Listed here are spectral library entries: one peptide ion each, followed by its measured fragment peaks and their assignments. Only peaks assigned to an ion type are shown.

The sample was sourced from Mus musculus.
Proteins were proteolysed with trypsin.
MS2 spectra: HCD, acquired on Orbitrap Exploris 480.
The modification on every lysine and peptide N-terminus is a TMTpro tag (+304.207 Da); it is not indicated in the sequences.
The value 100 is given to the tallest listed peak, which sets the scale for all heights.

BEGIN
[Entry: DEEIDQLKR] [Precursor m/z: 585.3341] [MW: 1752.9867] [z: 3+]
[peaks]
175.118 (61%) y1
305.213 (24%) tag ion
420.240 (28%) b1
424.784 (100%) y4²⁺
473.785 (14%) y5-NH3²⁺
482.297 (42%) y5²⁺
549.280 (18%) b2
590.392 (15%) y2-NH3
667.881 (26%) y8²⁺
678.324 (69%) b3
703.475 (16%) y3-NH3
791.410 (21%) b4
848.562 (18%) y4
906.435 (49%) b5
946.563 (13%) y5-NH3
963.585 (16%) y5
END
How sure: 0.99